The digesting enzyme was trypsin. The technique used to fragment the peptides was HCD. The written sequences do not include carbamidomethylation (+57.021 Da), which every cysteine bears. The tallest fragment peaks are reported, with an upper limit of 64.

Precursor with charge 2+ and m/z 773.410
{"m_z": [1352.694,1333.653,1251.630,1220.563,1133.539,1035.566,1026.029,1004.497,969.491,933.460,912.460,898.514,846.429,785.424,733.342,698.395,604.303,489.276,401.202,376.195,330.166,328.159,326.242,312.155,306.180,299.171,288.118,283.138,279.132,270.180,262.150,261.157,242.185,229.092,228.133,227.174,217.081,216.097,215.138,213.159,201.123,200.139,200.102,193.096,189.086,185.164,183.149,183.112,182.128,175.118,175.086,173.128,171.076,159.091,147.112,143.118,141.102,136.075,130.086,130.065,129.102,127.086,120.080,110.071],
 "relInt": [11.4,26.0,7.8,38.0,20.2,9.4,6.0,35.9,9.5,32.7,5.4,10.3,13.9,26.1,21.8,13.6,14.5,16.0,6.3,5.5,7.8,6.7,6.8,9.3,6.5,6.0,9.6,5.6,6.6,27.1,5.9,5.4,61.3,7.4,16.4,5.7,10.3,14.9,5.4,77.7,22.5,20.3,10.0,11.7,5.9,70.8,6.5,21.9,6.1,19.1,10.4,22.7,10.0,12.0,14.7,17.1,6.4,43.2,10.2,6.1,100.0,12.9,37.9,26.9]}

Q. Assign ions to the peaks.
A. 213.159: b2, 185.164: a2, 1220.563: y11, 1004.497: y9, 933.460: y8, 1333.653: y12, 733.342: y6, 1133.539: y10, 175.118: y1, 489.276: y4, 604.303: y5, 846.429: y7, 288.118: SEA internal, 312.155: LSE-H2O internal, 330.166: LSE internal, 326.242: b3, 401.202: LSEA internal, 262.150: y2, 376.195: y3

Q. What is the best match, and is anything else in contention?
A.
  LVLSEASLEDLNSR: 99%